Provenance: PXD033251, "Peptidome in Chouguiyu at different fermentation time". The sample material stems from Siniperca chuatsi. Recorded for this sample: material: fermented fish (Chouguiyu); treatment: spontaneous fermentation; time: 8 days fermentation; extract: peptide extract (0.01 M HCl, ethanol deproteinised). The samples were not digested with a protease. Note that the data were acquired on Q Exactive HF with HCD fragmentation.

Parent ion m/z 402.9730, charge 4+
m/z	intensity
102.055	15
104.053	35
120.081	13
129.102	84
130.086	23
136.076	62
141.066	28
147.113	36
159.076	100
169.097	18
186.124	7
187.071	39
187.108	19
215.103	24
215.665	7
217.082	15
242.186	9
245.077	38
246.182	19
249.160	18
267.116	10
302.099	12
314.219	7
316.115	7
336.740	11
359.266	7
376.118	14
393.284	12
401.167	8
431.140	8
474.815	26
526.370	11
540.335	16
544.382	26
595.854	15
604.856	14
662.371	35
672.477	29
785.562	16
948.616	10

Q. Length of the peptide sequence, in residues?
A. 14 residues.

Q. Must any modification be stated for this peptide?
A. No reportable modification.

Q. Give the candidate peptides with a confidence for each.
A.
1. VDADEMYLKGKLVK, probability 0.99

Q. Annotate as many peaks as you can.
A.
y1 147.113
y2 246.182
y3 359.266
y5 544.382
y6 672.477
y6^2+ 336.740
y7 785.562
y7^2+ 393.284
y8 948.616
y8^2+ 474.815
y9^2+ 540.335
y10^2+ 604.856
y11^2+ 662.371
b2 215.103
b4 401.167
y1-18 129.102
y1-17 130.086
y10-18^2+ 595.854
a2 187.108
int(DA-28) 159.076
int(KG) 186.124
int(DA) 187.071
int(DE-28) 217.082
int(LK) 242.186
int(DE) 245.077
int(DAD) 302.099
int(KGK) 314.219
int(ADE) 316.115
int(DEM) 376.118
int(DADE) 431.140
imm E 102.055
imm M 104.053
imm Y 136.076

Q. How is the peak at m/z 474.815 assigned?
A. m/z 474.815 corresponds to y8^2+, i.e. the last 8 residues (YLKGKLVK), charge 2+.

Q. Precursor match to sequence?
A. The m/z calculates to 402.9721, so the error is +2.2 ppm.

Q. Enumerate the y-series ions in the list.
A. y1, y2, y3, y5, y6, y7, y8, y9, y10 and y11.

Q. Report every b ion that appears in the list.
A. b2 and b4.